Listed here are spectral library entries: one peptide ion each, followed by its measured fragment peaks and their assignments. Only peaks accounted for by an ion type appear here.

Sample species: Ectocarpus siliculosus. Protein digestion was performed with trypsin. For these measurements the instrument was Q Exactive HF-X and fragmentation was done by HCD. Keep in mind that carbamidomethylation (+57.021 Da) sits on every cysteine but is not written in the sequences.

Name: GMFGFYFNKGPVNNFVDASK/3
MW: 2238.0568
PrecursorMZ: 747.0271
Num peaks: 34
161.0743 42 a2
177.1021 15 int FG-CO
189.0693 36 b2
205.0974 28 int FG
234.1454 28 y2
243.1447 26 int NK
262.1186 27 int FN
283.1437 35 int FY-CO
305.1816 39 y3
311.1378 22 int FY
336.1384 13 b3
352.1648 21 int FGF
368.1603 22 int GFY
393.1588 15 b4
420.2089 44 y4
425.1827 9 int YFN
519.2761 22 y5
638.3417 24 y12++
666.3481 17 y6
695.3588 28 y13++
760.3816 11 y14-NH3++
768.8932 46 y14++
780.3867 17 y7
841.9142 10 y15-NH3++
850.4248 51 y15++
894.4271 32 y8
923.9592 17 y16++
924.4587 26 y16++ isotope
952.4733 44 y17++
1026.0027 21 y18++
1090.5557 48 y10
1147.5760 100 y11
1275.6693 17 y12
1389.7109 11 y13
Probability: 0.99

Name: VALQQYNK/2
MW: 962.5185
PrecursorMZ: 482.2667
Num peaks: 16
72.0815 9 immonium V
84.0816 3 immonium K-NH3
86.0971 6 immonium L/I
129.1024 9 y1-H2O
130.0864 2 y1-NH3
136.0759 100 immonium Y
143.1182 7 a2
147.1129 6 y1
171.1127 6 b2
261.1570 2 y2
424.2195 2 y3
552.2726 2 y4
663.3120 2 y5-NH3
680.3342 2 y5
793.4188 3 y6
864.4522 2 y7
Probability: 0.99

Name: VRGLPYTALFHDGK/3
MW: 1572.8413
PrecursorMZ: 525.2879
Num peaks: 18
110.0718 21 immonium H
120.0812 58 b2-NH3++
129.1025 100 y1-H2O
136.0759 36 immonium Y
147.1130 18 y1
204.1344 19 y2
262.1717 40 b5++
319.1611 19 y3
394.2271 14 b7++
456.2206 35 y4
603.2888 40 y5
658.4042 15 a6
686.4001 44 b6
716.3725 29 y6
769.4393 20 b7-H2O
787.4161 35 y7
858.4860 22 b8
888.4546 17 y8
Probability: 0.99

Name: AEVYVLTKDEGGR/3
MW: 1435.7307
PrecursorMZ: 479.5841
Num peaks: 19
102.0554 36 immonium E
136.0757 85 immonium Y
173.0921 98 a2
175.1188 31 y1
201.0871 100 b2
289.1613 16 y3
300.1566 11 b3
362.2075 17 int VYV
381.6899 22 y7++
392.1792 16 int EVY
418.2043 24 y4
438.2336 43 y8++
487.7672 40 y9++
533.2302 32 y5
569.2979 38 y10++
618.8350 31 y11++
762.3724 57 y7
875.4589 51 y8
974.5219 19 y9
Probability: 0.99